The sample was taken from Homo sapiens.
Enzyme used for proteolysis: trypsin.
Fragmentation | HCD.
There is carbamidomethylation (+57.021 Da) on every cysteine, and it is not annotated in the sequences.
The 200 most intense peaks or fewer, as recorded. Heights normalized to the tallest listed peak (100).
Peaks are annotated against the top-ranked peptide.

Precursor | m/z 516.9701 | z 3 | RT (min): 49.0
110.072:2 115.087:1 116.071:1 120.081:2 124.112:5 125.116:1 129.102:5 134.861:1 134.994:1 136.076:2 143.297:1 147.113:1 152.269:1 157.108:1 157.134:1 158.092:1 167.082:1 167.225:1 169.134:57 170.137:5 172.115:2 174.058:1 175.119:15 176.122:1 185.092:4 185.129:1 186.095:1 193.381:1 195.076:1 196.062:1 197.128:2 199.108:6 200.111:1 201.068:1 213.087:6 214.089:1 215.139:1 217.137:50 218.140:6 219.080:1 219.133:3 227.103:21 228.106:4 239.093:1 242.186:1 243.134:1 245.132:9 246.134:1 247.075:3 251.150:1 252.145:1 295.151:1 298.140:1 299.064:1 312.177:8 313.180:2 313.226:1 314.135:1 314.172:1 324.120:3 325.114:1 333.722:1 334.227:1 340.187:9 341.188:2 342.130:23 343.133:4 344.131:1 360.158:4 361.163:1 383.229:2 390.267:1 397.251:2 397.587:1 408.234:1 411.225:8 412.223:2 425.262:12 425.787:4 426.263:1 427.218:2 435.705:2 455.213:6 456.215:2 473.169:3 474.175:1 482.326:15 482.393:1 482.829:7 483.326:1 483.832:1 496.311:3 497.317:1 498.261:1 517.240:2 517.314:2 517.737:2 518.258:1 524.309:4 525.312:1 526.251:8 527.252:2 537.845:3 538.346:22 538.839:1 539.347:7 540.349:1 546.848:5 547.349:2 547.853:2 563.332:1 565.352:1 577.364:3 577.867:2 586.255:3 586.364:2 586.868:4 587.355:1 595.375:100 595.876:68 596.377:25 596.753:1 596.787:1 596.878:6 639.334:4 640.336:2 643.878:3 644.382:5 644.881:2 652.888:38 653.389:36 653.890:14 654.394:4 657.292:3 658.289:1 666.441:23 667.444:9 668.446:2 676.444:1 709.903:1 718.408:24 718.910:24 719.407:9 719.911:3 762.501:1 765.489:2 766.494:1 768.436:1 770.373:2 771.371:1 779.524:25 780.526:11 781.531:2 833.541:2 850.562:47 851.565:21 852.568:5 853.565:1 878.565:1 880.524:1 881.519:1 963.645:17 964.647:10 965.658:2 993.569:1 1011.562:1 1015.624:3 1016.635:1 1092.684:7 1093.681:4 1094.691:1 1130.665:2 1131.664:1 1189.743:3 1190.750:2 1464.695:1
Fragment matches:
175.119 → y1
312.177 → y2
425.262 → y3
538.346 → y4
666.441 → y5
333.722 → y5^2
779.524 → y6
390.267 → y6^2
850.562 → y7
425.787 → y7^2
963.645 → y8
482.326 → y8^2
1092.684 → y9
546.848 → y9^2
1189.743 → y10
595.375 → y10^2
397.251 → y10^3
652.888 → y11^2
718.408 → y12^2
245.132 → b2
360.158 → b3
586.255 → b5
770.373 → b7
1011.562 → b9
157.108 → y1-H2O
158.092 → y1-NH3
295.151 → y2-NH3
408.234 → y3-NH3
762.501 → y6-NH3
833.541 → y7-NH3
537.845 → y9-H2O^2
586.364 → y10-H2O^2
643.878 → y11-H2O^2
217.137 → a2
157.134 → int(IA-CO)
185.092 → int(DP-CO)
185.129 → int(IA)
199.108 → int(PE-CO)
213.087 → int(DP)
215.139 → int(EI-CO)
219.080 → int(MD-CO)
227.103 → int(PE)
242.186 → int(LK)
243.134 → int(EI)
247.075 → int(MD)
251.150 → int(LH)
313.226 → int(ALK)
314.172 → int(EIA)
324.120 → int(DPE-H2O)
340.187 → int(PEI)
342.130 → int(DPE)
411.225 → int(PEIA)
455.213 → int(DPEI)
473.169 → int(MDPE)
524.309 → int(PEIAL)
110.072 → immonium H
176.122 → y1 M+1
186.095 → int(DP-CO) M+1
200.111 → int(PE-CO) M+1
214.089 → int(DP) M+1
218.140 → a2 M+1
228.106 → int(PE) M+1
246.134 → b2 M+1
313.180 → y2 M+1
334.227 → y5^2 M+1
341.188 → int(PEI) M+1
343.133 → int(DPE) M+1
361.163 → b3 M+1
397.587 → y10^3 M+1
426.263 → y3 M+1
456.215 → int(DPEI) M+1
474.175 → int(MDPE) M+1
482.829 → y8^2 M+1
483.326 → y8^2 M+2
483.832 → y8^2 M+3
525.312 → int(PEIAL) M+1
539.347 → y4 M+1
540.349 → y4 M+2
547.349 → y9^2 M+1
547.853 → y9^2 M+2
595.876 → y10^2 M+1
596.377 → y10^2 M+2
596.878 → y10^2 M+3
644.382 → y11-H2O^2 M+1
644.881 → y11-H2O^2 M+2
653.389 → y11^2 M+1
653.890 → y11^2 M+2
654.394 → y11^2 M+3
667.444 → y5 M+1
668.446 → y5 M+2
718.910 → y12^2 M+1
719.407 → y12^2 M+2
719.911 → y12^2 M+3
771.371 → b7 M+1
780.526 → y6 M+1
781.531 → y6 M+2
851.565 → y7 M+1
852.568 → y7 M+2
853.565 → y7 M+3
964.647 → y8 M+1
965.658 → y8 M+2
1093.681 → y9 M+1
1094.691 → y9 M+2
1190.750 → y10 M+1
Putative IDs:
- IMDPEIALKILHR (prob. 0.99)
Calculated mass: 1547.8858 Da
Mass error: +1.7 ppm
Matched intensity: 85%
Taxon: Homo sapiens
Order taken from the database: none